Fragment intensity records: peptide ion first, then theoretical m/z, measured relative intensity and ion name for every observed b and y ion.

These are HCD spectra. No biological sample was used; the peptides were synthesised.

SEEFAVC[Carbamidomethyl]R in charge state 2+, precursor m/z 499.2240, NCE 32
(175.119,141) (y1)
(217.082,999) (b2)
(253.131,32) (y4(2+))
(326.665,28) (y5(2+))
(335.150,342) (y2)
(346.124,274) (b3)
(434.218,403) (y3)
(493.193,21) (b4)
(505.255,783) (y4)
(564.230,14) (b5)
(652.324,928) (y5)
(781.366,982) (y6)
(910.409,17) (y7)

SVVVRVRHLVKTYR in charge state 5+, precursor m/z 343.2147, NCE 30
(175.119,999) (y1)
(187.108,59) (b2)
(220.119,51) (y3(2+))
(271.176,39) (b5(2+))
(284.166,55) (y4(2+))
(306.184,44) (y7(3+))
(333.700,49) (y5(2+))
(338.182,562) (y2)
(439.230,995) (y3)
(458.772,324) (y7(2+))
(476.297,124) (y11(3+))
(509.319,238) (y12(3+))
(567.325,409) (y4)
(666.393,178) (y5)
(779.477,128) (y6)

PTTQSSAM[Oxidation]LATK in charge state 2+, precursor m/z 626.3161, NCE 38
(147.113,836) (y1)
(199.108,999) (b2)
(248.160,700) (y2)
(300.155,209) (b3)
(319.198,544) (y3)
(428.214,151) (b4)
(432.282,468) (y4)
(515.246,90) (b5)
(579.317,252) (y5)
(650.354,198) (y6)
(737.386,331) (y7)
(820.351,177) (b8)
(824.418,876) (y8)
(952.477,327) (y9)
(1053.525,469) (y10)
(1154.572,253) (y11)

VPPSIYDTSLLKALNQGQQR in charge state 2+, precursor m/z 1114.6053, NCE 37
(175.119,278) (y1)
(197.128,558) (b2)
(381.213,100) (b4)
(488.258,218) (y4)
(494.297,115) (b5)
(616.316,159) (y5)
(657.361,105) (b6)
(730.359,305) (y6)
(843.443,547) (y7)
(914.480,999) (y8)
(1016.545,221) (y18(2+))
(1042.575,884) (y9)
(1065.071,813) (y19(2+))
(1155.659,695) (y10)
(1268.743,357) (y11)
(1355.775,401) (y12)
(1456.823,754) (y13)
(1571.850,384) (y14)
(1734.913,414) (y15)

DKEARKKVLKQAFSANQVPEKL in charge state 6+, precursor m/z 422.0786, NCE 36
(132.102,285) (y1)
(187.090,46) (b3(2+))
(243.650,146) (y4(2+))
(244.129,72) (b2)
(260.197,713) (y2)
(357.213,13) (y6(2+))
(364.706,11) (b6(2+))
(373.172,42) (b3)
(389.239,145) (y3)
(399.587,19) (b10(3+))
(428.754,55) (b7(2+))
(442.273,37) (b11(3+))
(465.953,104) (b12(3+))
(478.288,52) (b8(2+))
(486.292,999) (y4)
(514.975,86) (b13(3+))
(534.830,42) (b9(2+))
(543.986,179) (b14(3+))
(567.665,124) (b15(3+))
(605.679,91) (b16(3+))
(662.907,20) (b11(2+))
(698.425,116) (b12(2+))
(771.959,51) (b13(2+))
(786.941,28) (y14(2+))
(815.475,61) (b14(2+))
(850.994,86) (b15(2+))

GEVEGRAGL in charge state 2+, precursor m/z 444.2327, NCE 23
(132.102,39) (y1)
(187.071,555) (b2)
(189.123,32) (y2)
(260.160,15) (y3)
(286.140,195) (b3)
(301.666,17) (y6(2+))
(351.201,629) (y7(2+))
(378.685,11) (b8(2+))
(415.182,57) (b4)
(415.722,8) (y8(2+))
(416.262,14) (y4)
(473.283,610) (y5)
(602.326,999) (y6)
(628.305,22) (b6)
(699.342,36) (b7)
(701.394,731) (y7)
(756.363,33) (b8)

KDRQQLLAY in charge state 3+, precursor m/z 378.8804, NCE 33
(182.081,999) (y1)
(244.129,36) (b2)
(253.118,117) (y2)
(264.648,67) (b4(2+))
(328.677,184) (b5(2+))
(385.219,359) (b6(2+))
(441.761,85) (b7(2+))
(446.256,22) (y7(2+))
(477.280,27) (b8(2+))
(656.347,217) (b5)
(769.432,221) (b6)
(882.516,39) (b7)

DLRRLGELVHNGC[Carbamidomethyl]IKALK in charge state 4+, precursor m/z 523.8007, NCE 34
(147.113,999) (y1)
(229.118,266) (b2)
(260.197,613) (y2)
(331.234,75) (y3)
(395.236,87) (y7(2+))
(397.232,199) (b10(3+))
(435.246,201) (b11(3+))
(454.253,150) (b12(3+))
(477.280,236) (b8(2+))
(507.597,84) (b13(3+))
(520.787,80) (y9(2+))
(526.814,425) (b9(2+))
(541.320,69) (b4)
(587.990,96) (b15(3+))
(595.344,414) (b10(2+))
(611.669,247) (b16(3+))
(649.363,144) (b17(3+))
(760.891,93) (b13(2+))
(789.465,163) (y7)
(817.433,140) (b14(2+))
(903.508,181) (y8)

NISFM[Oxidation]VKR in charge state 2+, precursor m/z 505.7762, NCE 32
(175.119,108) (y1)
(228.134,235) (b2)
(275.163,4) (y4(2+))
(303.214,33) (y2)
(315.166,48) (b3)
(348.697,29) (y5(2+))
(392.213,227) (y6(2+))
(402.282,35) (y3)
(448.755,84) (y7(2+))
(549.318,85) (y4)
(609.270,5) (b5)
(696.386,149) (y5)
(783.418,999) (y6)
(896.502,17) (y7)

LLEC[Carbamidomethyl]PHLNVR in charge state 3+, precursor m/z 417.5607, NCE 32
(175.119,139) (y1)
(227.175,64) (b2)
(274.187,35) (y2)
(319.690,504) (y5(2+))
(368.217,516) (y6(2+))
(388.230,171) (y3)
(448.232,217) (y7(2+))
(501.314,357) (y4)
(512.753,95) (y8(2+))
(569.295,104) (y9(2+))
(638.373,227) (y5)
(735.426,999) (y6)
(895.457,144) (y7)
(1024.499,25) (y8)

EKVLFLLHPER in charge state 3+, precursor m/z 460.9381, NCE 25
(175.119,65) (y1)
(201.111,32) (y3(2+))
(258.145,55) (b2)
(269.640,233) (y4(2+))
(304.162,12) (y2)
(326.182,98) (y5(2+))
(357.213,121) (b3)
(365.729,2) (b6(2+))
(382.724,236) (y6(2+))
(401.214,814) (y3)
(422.271,3) (b7(2+))
(456.259,799) (y7(2+))
(470.297,20) (b4)
(490.800,39) (b8(2+))
(512.801,833) (y8(2+))
(538.273,443) (y4)
(562.335,999) (y9(2+))
(603.848,5) (b10(2+))
(617.366,13) (b5)
(626.382,31) (y10(2+))
(651.357,198) (y5)
(730.450,25) (b6)
(764.441,93) (y6)
(843.534,32) (b7)
(911.510,95) (y7)
(1024.594,10) (y8)

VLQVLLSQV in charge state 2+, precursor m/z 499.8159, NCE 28
(118.086,874) (y1)
(213.160,999) (b2)
(246.145,308) (y2)
(333.177,346) (y3)
(341.218,835) (b3)
(440.287,432) (b4)
(553.371,614) (b5)

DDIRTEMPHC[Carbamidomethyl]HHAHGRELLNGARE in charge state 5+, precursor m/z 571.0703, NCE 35
(148.060,902) (y1)
(231.061,135) (b2)
(301.151,24) (b5(2+))
(304.162,54) (y2)
(365.672,80) (b6(2+))
(375.199,83) (y3)
(417.890,298) (y11(3+))
(431.192,23) (b7(2+))
(432.220,422) (y4)
(441.569,165) (y12(3+))
(487.255,296) (y13(3+))
(510.551,59) (b12(3+))
(532.942,139) (y14(3+))
(546.263,400) (y5)
(548.248,195) (b9(2+))
(557.802,609) (y10(2+))
(586.285,389) (y15(3+))
(601.294,105) (b5)
(626.331,999) (y11(2+))
(628.263,119) (b10(2+))
(631.971,637) (y16(3+))
(661.850,606) (y12(2+))
(664.322,682) (y17(3+))
(693.971,60) (b17(3+))
(696.793,183) (b11(2+))
(730.337,857) (b6)
(765.322,46) (b12(2+))
(772.431,56) (y7)
(798.909,261) (y14(2+))
(861.377,286) (b7)
(878.924,227) (y15(2+))

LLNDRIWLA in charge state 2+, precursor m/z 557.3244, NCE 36
(203.139,130) (y2)
(227.175,136) (b2)
(612.346,294) (b5)
(658.404,138) (y5)
(725.430,196) (b6)
(887.473,999) (y7)
(911.510,286) (b7)
(1000.557,302) (y8)